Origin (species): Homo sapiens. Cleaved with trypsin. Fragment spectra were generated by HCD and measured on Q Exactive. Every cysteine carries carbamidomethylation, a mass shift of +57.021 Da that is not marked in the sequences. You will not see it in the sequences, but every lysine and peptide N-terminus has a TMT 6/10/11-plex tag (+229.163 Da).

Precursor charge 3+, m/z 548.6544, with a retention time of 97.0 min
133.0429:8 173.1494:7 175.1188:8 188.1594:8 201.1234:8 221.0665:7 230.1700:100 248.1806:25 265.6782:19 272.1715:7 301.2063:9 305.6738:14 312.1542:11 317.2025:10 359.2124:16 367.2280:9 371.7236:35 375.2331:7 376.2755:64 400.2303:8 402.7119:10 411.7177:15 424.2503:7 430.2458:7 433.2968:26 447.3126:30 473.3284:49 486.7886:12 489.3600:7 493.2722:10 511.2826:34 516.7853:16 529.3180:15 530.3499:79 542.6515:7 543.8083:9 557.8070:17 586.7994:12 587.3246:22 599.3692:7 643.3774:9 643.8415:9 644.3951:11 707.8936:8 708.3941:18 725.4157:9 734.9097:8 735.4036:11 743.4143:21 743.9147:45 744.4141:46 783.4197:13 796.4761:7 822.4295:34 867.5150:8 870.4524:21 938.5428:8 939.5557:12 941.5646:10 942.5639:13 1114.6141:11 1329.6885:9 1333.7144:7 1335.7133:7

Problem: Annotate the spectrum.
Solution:
m/z 376.2755: y1 +K
m/z 433.2968: y2 +G
m/z 530.3499: y3 +P
m/z 265.6782: y3(2+)
m/z 644.3951: y4 +N
m/z 529.3180: y8(2+)
m/z 643.3774: y10(2+) +ID
m/z 359.2124: b1 +E
m/z 587.3246: b3 +ID
m/z 1114.6141: b8
m/z 557.8070: b8(2+)
m/z 725.4157: b4-H2O
m/z 783.4197: b5-NH3
m/z 870.4524: b6-NH3
m/z 542.6515: parent-H2O(3+)
m/z 230.1700: intact tag

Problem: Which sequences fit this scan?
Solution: EIDRGSLNPGK
Posterior probability: 0.99

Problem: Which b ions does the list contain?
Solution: b1, b3 and b8.

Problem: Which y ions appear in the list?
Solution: y1, y2, y3, y4, y8 and y10.

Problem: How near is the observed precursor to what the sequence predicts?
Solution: m/z calculated: 548.6542. Resulting error: +0.3 ppm.